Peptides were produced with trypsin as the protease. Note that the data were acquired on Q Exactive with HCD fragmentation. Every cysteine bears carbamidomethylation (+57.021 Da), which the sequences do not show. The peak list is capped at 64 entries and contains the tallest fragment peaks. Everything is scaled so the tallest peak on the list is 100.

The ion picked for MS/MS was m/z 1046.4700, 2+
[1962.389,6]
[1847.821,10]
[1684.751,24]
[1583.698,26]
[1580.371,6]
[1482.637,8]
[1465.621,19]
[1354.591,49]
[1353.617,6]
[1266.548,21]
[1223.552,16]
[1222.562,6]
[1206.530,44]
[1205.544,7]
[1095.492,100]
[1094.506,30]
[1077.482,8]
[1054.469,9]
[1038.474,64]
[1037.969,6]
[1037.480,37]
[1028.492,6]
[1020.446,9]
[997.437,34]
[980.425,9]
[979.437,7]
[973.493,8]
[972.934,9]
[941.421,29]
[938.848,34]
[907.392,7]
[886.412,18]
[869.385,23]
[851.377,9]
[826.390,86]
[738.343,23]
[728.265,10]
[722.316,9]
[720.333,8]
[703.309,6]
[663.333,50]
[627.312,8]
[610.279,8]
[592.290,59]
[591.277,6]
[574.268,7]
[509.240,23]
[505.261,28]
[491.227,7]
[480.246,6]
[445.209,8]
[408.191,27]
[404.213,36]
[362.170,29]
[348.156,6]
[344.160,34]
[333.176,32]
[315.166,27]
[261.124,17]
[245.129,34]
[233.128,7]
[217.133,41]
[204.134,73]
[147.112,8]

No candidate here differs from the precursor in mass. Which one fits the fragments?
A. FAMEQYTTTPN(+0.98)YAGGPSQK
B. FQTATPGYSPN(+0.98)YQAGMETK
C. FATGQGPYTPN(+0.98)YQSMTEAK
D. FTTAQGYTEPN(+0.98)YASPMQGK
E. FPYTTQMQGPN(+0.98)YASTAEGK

Best fit: E

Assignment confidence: very high
Peak identities:
ion	m/z
y1	147.11
y2	204.13
y3	333.18
y4	404.21
y5	505.26
y6	592.29
y7	663.33
y8	826.39
y9	941.42
y10	1038.47
y11	1095.49
y12	1223.55
y13	1354.59
y14	1482.64
y15	1583.70
y16	1684.75
y17	1847.82
y18²⁺	972.93
b2	245.13
b3	408.19
b4	509.24
b5	610.28
b6	738.34
b7	869.39
b8	997.44
b9	1054.47
b11	1266.55
y3-H2O	315.17
y10-H2O	1020.45
y11-H2O	1077.48
y12-H2O	1205.54
y12-NH3	1206.53
y14-NH3	1465.62
b4-H2O	491.23
b6-H2O	720.33
b7-H2O	851.38
b8-H2O	979.44
b8-NH3	980.43
a2	217.13
precursor-NH3²⁺	1037.97
internal PY-CO	233.13
internal PY	261.12
internal PYT-H2O	344.16
internal PYT	362.17
internal PYTTQ	591.28
internal PYTTQM	722.32